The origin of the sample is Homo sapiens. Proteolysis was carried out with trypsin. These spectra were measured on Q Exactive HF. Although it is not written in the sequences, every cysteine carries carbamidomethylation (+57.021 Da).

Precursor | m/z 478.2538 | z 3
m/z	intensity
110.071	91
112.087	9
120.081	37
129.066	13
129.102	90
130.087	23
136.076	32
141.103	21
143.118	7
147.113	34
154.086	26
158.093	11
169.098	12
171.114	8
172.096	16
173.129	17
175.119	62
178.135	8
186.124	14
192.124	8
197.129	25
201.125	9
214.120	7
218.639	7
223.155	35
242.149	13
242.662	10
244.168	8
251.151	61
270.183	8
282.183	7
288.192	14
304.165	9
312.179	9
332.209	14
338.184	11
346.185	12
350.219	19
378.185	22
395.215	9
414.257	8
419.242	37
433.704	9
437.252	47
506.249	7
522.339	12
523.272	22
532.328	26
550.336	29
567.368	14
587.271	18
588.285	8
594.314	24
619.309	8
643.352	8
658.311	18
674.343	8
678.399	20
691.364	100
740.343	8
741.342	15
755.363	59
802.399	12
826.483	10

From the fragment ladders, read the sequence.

Charge 3+ and m/z 478.2538 put the neutral mass of the precursor at 1431.740 Da.

y-ion series, C-terminus onward, starting at 19.018 (water plus a proton):
y1 175.119: +156.101 = R
y2 312.179: +137.060 = H
y4 587.271: +275.092 = a gap consistent with M(+15.99) + Q
y5 658.311: +71.040 = A
y6 755.363: +97.052 = P
Beyond the last y ion, up to the whole peptide (MH+): 677.38 = residues not identified by this step

b series, N-terminal residue first, counted from a proton (1.007):
b2 251.151: +250.144 = a gap consistent with H + L/I
b3 350.219: +99.068 = V
b4 437.252: +87.033 = S
b5 550.336: +113.084 = L/I
b6 678.399: +128.063 = Q

So far the sequence reads [250.144 Da]VSLQPA[275.092 Da]HR, with masses in place of the unread parts. L = Leu or Ile.

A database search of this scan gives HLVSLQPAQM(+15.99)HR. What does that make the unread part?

- HL: calculated 250.143, observed 250.144
- QM(+15.99): calculated 275.094, observed 275.092
Whole peptide: calculated 1431.741 Da, measured 1431.740.

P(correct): 99%
Interpreted peaks: 110.071 imm(H); 112.087 imm(R-NH3); 141.103 internal PA-CO; 158.093 y1-NH3; 169.098 internal PA; 173.129 internal SL-CO; 175.119 y1; 201.125 internal SL; 223.155 a2; 242.149 internal LQ; 251.151 b2; 312.179 y2; 332.209 b3-H2O; 346.185 y6-CH4SO 2+; 350.219 b3; 378.185 y6 2+; 395.215 y3-CH4SO; 419.242 b4-H2O; 433.704 y7-NH3 2+; 437.252 b4; 522.339 a5; 523.272 y4-CH4SO; 532.328 b5-H2O; 550.336 b5; 587.271 y4; 594.314 y5-CH4SO; 658.311 y5; 678.399 b6; 691.364 y6-CH4SO; 755.363 y6